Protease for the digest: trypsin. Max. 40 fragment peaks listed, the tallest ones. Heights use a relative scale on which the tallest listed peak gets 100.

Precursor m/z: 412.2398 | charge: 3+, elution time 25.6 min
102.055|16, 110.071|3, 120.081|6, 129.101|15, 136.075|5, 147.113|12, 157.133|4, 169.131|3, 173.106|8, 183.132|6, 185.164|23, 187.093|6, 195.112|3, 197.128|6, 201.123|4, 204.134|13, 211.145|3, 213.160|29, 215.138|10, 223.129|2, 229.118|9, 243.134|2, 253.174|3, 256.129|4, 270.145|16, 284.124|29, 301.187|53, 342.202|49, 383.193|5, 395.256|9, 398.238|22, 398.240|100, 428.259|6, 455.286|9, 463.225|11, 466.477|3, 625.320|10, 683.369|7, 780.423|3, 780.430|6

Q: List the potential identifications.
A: IVEIPGEVPPGK - 99%

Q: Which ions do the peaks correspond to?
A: imm E at 102.055, y_1-H2O at 129.101, y_1 at 147.113, a_2 at 185.164, PP internal at 195.112, VP internal at 197.128, VE-CO internal at 201.123, y_2 at 204.134, IP internal at 211.145, b_2 at 213.160, EI-CO internal at 215.138, VE internal at 229.118, EI internal at 243.134, PGE internal at 284.124, y_3 at 301.187, b_3 at 342.202, PGEV internal at 383.193, y_4 at 398.240, b_4 at 455.286, y_7 at 683.369, y_8 at 780.423